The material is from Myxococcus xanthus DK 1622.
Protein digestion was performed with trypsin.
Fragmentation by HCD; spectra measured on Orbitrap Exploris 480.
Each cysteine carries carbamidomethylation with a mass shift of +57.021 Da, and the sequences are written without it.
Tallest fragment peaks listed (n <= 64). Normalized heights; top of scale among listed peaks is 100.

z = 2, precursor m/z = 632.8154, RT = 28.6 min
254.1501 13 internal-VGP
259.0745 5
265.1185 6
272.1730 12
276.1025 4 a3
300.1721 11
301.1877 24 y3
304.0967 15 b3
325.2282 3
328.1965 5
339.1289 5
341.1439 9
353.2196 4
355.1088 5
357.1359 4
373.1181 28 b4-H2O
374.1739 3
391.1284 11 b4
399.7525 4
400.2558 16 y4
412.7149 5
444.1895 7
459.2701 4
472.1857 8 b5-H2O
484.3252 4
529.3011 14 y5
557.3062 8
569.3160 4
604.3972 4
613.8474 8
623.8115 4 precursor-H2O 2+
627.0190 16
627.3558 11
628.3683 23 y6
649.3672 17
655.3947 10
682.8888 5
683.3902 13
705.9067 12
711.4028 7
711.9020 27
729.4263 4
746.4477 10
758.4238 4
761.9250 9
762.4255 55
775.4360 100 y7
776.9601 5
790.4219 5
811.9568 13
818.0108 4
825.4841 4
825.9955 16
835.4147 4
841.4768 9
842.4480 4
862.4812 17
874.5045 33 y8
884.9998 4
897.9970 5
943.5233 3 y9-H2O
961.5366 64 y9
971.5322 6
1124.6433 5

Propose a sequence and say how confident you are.
DGMSVFVEVGPK
Confidence in the match: confident
Runners-up: none close

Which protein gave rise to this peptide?
Non-ribosomal peptide synthase/polyketide synthase (MXAN_4299, Q1D4E9), residues 1940 to 1951.

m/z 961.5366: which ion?
The signal at m/z 961.5366 corresponds to y9, namely the last 9 residues (SVFVEVGPK), charge 1+.